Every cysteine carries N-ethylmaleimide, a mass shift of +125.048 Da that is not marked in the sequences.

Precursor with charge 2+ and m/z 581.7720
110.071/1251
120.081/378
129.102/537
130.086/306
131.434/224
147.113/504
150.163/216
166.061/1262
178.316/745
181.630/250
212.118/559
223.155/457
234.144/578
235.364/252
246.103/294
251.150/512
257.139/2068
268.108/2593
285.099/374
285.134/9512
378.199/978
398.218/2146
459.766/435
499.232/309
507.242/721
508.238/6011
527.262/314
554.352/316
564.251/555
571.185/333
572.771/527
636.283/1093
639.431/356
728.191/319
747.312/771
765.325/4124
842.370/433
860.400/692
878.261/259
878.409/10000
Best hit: FHIEEEGSSK
Reliability: 0.99
Modified residues: none
Elemental formula: C50H75N13O19
Precursor mass error: -0.7 ppm
Share of listed intensity explained: 83%
Cleavages seen: 9 of 9
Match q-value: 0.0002
Neutral mass: 1161.529 Da
Order taken from the database: none
Fragment matches: y8 = 878.409, b2 = 285.134, y9 2+ = 508.238, y7 = 765.325, b3 = 398.218, a2 = 257.139, imm(H) = 110.071, y6 = 636.283, y4 = 378.199, y7-H2O = 747.312, y5 = 507.242, y8-H2O = 860.400, y2 = 234.144, y1-H2O = 129.102, prec-H2O 2+ = 572.771, int HI = 251.150, y1 = 147.113, int HI-CO = 223.155, b7 = 842.370, imm(F) = 120.081, b4 = 527.262, y9-H2O 2+ = 499.232, y1-NH3 = 130.086

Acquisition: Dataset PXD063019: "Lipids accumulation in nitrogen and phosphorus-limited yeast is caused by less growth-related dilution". Organisms in this study: Yarrowia lipolytica and Rhodotorula toruloides. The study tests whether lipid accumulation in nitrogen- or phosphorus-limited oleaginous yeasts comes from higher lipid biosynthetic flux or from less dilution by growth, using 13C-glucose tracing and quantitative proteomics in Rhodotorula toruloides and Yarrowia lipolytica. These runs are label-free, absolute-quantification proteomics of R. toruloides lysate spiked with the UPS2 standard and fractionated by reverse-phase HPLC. Recorded for this sample: strain: IFO0880; material: cells; method: label-free data-dependent acquisition, Orbitrap Fusion Lumos. The proteins had been digested by trypsin. Method used for fragmentation: HCD.